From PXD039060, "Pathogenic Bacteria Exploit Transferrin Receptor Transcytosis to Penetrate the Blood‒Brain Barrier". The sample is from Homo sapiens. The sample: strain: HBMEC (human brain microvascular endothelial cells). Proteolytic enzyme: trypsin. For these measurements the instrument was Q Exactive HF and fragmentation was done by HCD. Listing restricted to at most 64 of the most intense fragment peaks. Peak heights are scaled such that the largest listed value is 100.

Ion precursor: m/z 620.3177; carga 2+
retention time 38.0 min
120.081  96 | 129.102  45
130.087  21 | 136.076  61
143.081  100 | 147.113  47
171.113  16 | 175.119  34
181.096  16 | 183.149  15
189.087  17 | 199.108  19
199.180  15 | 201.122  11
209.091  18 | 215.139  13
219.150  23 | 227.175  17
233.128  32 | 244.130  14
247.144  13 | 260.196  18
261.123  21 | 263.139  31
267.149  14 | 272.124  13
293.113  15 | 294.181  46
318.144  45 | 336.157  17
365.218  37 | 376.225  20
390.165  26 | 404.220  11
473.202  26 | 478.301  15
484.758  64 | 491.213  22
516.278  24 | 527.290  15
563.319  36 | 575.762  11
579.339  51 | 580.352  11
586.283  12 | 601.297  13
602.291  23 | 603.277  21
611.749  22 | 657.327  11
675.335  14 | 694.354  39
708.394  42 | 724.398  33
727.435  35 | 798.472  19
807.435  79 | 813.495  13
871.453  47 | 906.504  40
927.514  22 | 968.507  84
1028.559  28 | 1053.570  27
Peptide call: AAEPYETIAFK
ID confidence: confident
Modified residues: none; Calculated mass: 1238.6183 Da; Precursor error: +2.0 ppm; Explained intensity: 43%; Cleavages seen: 8 of 10; Organism: Homo sapiens; Precursor neutral mass: 1238.621 Da; Cleavage: one end was not made by the enzyme; Order not fixed by the main ion series: E6-T7
Annotation: 143.081 is b2; 120.081 is immonium F; 968.507 is y8; 484.758 is y8++; 136.076 is immonium Y; 871.453 is y7; 147.113 is y1; 294.181 is y2; 129.102 is y1-H2O; 708.394 is y6; 365.218 is y3; 390.165 is int. EPY; 491.213 is int. PYET; 130.087 is y1-NH3; 478.301 is y4; 244.130 is a3; 675.335 is int. PYETIA; 272.124 is b3